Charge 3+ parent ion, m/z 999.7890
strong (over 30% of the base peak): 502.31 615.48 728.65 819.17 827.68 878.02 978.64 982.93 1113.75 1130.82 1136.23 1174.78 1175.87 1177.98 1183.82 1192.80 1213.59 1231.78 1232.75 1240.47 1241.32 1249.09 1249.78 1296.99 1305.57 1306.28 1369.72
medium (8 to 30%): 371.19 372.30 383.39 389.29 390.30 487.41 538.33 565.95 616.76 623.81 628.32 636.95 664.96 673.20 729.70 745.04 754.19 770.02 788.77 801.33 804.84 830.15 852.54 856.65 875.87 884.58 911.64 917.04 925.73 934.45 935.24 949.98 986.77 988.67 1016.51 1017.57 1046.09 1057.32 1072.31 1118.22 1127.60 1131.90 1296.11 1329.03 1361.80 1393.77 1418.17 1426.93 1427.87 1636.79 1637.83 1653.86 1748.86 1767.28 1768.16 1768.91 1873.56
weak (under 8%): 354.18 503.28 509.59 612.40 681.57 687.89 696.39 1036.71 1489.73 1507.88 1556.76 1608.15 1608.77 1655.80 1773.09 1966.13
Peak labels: 389.29 y3 +QNK; 502.31 y4 +I; 615.48 y5 +L; 728.65 y6 +I; 856.65 y7 +Q; 1016.51 y8 +C[Carbamidomethyl]; 1130.82 y9 +N; 565.95 y9++; 1231.78 y10 +T; 616.76 y10++; 673.20 y11++ +L; 754.19 b11++; 1653.86 b12 +F; 827.68 b12++; 934.45 b14++ +LT; 1305.57 b20++; 1489.73 b11-NH3; 745.04 b11-H2O++; 1748.86 b13-H2O; 925.73 b14-H2O++; 801.33 a6; 1296.11 y20++ or b20-H2O++; 390.30 y3 isotope; 503.28 y4 isotope; 729.70 y6 isotope; 1017.57 y8 isotope; 1131.90 y9 isotope; 1232.75 y10 isotope
Putative IDs:
#1 ENYFC[Carbamidomethyl]DRDYQDFLTNC[Carbamidomethyl]QILIQNK | 0.99
Mods: carbamidomethylation on C5 and carbamidomethylation on C16
Share of listed intensity explained: 31%
Backbone bonds with an ion: 10 of 22
From protein: Uncharacterized protein (NWMN_0763, A0A0H3K7P0)
Organism: Staphylococcus aureus
Precursor neutral mass: 2996.345 Da
Order not fixed by the main ion series: E1-D11, Q21-K23

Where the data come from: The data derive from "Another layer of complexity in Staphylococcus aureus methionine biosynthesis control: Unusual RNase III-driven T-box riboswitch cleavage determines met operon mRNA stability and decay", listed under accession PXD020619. The sample originates from Staphylococcus aureus subsp. aureus str. Newman. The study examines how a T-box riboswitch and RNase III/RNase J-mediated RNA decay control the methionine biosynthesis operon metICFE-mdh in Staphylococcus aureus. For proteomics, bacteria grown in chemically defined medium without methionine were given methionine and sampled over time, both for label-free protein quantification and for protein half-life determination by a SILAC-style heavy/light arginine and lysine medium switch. Sample conditions: strain: Newman; material: cells; medium: chemically defined medium without methionine; treatment: methionine addition after methionine deprivation; dose: 10 mM methionine. Proteins were digested with trypsin. Expect fragment mass errors of up to 0.5 m/z.